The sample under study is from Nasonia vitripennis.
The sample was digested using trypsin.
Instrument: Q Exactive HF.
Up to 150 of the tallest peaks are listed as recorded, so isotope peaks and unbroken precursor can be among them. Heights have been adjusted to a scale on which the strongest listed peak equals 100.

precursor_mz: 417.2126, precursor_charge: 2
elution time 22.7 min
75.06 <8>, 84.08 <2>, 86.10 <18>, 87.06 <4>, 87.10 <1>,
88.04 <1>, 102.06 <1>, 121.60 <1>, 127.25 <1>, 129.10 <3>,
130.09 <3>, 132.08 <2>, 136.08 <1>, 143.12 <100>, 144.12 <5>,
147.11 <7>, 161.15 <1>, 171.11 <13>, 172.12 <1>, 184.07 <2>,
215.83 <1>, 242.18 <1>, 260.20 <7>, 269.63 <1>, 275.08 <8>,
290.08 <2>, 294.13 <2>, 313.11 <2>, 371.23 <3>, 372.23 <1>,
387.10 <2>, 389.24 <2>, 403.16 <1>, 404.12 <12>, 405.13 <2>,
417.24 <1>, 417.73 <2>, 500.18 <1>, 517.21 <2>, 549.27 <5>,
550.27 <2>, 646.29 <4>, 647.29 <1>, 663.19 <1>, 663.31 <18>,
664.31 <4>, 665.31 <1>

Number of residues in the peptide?
Residue count: 7.

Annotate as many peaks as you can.
- y1 +K, 147.11
- y2 +L, 260.20
- y3 +E, 389.24
- y4 +C[Carbamidomethyl], 549.27
- y5 +N, 663.31
- b2 +GI, 171.11
- y1-H2O, 129.10
- y1-NH3, 130.09
- y2-H2O, 242.18
- y3-H2O, 371.23
- y5-NH3, 646.29
- a2, 143.12
- internal-NC[Carbamidomethyl], 275.08
- internal-C[Carbamidomethyl]E, 290.08
- internal-C[Carbamidomethyl]EL, 403.16
- internal-NC[Carbamidomethyl]E, 404.12
- internal-INC[Carbamidomethyl]E, 517.21
- imm(K-NH3), 84.08
- imm(L/I), 86.10
- imm(N), 87.06
- imm(E), 102.06
- imm(L/I) isotope, 87.10
- a2 isotope, 144.12
- b2 isotope, 172.12
- y3-H2O isotope, 372.23
- internal-NC[Carbamidomethyl]E isotope, 405.13
- y4 isotope, 550.27
- y5-NH3 isotope, 647.29
- y5 isotope, 664.31
- y5 2nd isotope, 665.31

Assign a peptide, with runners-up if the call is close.
GINC[Carbamidomethyl]ELK
ID confidence: confident, 99%

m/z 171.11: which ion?
The ion observed at m/z 171.11 is b2. It represents the first 2 residues (GI), charge 1+.

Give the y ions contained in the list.
y1, y2, y3, y4 and y5.

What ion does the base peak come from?
m/z 143.12 corresponds to a2, i.e. the first 2 residues (GI), charge 1+, minus CO.